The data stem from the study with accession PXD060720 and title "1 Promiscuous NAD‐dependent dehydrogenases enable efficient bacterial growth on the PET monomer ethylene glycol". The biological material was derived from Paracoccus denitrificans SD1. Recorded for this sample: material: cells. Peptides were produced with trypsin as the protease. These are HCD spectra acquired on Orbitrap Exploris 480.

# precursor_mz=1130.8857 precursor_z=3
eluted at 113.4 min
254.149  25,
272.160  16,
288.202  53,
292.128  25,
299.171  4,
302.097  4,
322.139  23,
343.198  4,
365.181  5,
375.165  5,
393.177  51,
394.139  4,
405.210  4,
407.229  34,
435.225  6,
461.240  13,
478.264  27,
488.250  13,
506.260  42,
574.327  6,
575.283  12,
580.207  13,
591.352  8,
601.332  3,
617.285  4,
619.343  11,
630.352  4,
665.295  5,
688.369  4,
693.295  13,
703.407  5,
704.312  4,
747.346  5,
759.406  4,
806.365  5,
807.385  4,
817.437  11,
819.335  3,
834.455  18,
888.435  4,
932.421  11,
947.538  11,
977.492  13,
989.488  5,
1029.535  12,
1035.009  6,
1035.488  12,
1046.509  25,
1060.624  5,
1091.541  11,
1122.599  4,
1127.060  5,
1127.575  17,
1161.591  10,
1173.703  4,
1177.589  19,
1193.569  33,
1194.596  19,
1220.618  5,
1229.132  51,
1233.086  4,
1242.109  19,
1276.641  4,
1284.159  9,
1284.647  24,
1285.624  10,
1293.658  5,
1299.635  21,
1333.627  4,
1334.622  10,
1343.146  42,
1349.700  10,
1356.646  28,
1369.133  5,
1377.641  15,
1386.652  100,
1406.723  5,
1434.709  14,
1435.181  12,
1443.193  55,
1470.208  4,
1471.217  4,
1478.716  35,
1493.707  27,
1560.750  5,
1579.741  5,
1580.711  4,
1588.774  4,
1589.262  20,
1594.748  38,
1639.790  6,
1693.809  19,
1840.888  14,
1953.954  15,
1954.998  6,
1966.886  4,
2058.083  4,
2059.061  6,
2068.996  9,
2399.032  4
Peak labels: 254.15 = b3-H2O; 272.16 = b3; 288.20 = y2; 292.13 = internal GYA; 322.14 = internal TGY; 393.18 = internal TGYA; 405.21 = internal GYAL; 407.23 = a4; 435.23 = b4; 478.26 = a5; 488.25 = b5-H2O; 506.26 = b5; 591.35 = a6; 601.33 = b6-H2O; 619.34 = b6; 630.35 = y5; 688.37 = b7-H2O; 747.35 = y12 2+; 759.41 = y6; 888.44 = y7; 977.49 = y16 2+; 989.49 = y8; 1035.01 = y17 2+; 1046.51 = y9; 1091.54 = y18 2+; 1127.06 = y19 2+; 1177.59 = y20 2+; 1193.57 = y10; 1233.09 = y21-H2O 2+; 1242.11 = y21 2+; 1299.64 = y22 2+; 1334.62 = y23-NH3 2+; 1343.15 = y23 2+; 1356.65 = y11; 1377.64 = y24-H2O 2+; 1386.65 = y24 2+; 1443.19 = y25 2+; 1470.21 = y26-NH3 2+; 1478.72 = y26 2+; 1493.71 = y12; 1579.74 = y28-H2O 2+; 1588.77 = y28 2+; 1594.75 = y13; 1693.81 = y14; 1840.89 = y15; 1953.95 = y16; 2069.00 = y17
Peptide call: ITGYALSSDETALDLFVTHYFGTEELNDLR
Confidence in the match: firm, 99%
Other possibilities: none
PTMs: none | Monoisotopic mass: 3389.6303 Da | Share of listed intensity explained: 67% | Bond coverage: 25 of 29 | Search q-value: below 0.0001 | Protein: AIPR protein (Pden_2090, A1B3T8) | Order not fixed by the main ion series: I1-T2, L26-D28, L29-R30